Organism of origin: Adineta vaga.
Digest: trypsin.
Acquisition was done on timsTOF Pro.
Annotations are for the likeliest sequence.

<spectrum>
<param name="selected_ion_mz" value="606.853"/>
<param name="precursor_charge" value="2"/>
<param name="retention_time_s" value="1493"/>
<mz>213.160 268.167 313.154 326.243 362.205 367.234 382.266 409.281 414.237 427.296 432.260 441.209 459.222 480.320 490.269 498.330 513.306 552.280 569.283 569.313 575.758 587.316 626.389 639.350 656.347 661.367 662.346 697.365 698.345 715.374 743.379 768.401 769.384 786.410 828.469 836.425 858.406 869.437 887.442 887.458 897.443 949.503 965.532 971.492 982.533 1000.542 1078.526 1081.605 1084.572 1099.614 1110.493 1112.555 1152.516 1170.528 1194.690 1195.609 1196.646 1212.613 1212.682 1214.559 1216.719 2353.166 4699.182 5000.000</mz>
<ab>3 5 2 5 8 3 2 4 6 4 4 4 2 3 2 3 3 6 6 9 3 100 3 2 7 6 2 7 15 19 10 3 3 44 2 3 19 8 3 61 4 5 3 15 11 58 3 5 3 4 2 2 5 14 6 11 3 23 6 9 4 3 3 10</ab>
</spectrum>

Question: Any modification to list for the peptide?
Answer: None to report.

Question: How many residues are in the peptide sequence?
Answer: 11 residues long.

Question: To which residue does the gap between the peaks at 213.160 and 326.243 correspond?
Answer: Gap 113.083: leucine or isoleucine (L/I), residue mass 113.084.

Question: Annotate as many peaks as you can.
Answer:
362.205  y3 +SQK
490.269  y4 +Q
587.316  y5 +P
715.374  y6 +Q
786.410  y7 +A
887.458  y8 +T
1000.542  y9 +L
1099.614  y10 +V
213.160  b2 +LV
326.243  b3 +L
427.296  b4 +T
498.330  b5 +A
626.389  b6 +Q
697.365  y6-H2O
698.345  y6-NH3
768.401  y7-H2O
769.384  y7-NH3
982.533  y9-H2O
1081.605  y10-H2O
409.281  b4-H2O
480.320  b5-H2O
313.154  internal-PQS
414.237  internal-LTAQ
441.209  internal-QPQS

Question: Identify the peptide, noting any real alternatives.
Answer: LVLTAQPQSQK
Probability correct: 99%

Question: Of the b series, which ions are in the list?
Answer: b2, b3, b4, b5 and b6.

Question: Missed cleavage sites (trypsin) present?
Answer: Missed sites: 0.

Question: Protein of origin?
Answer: UTP--glucose-1-phosphate uridylyltransferase (EDS130_LOCUS26301, A0A814LZG5, Adineta ricciae), residues 46 to 56; it is shared, with other genes numbering 1.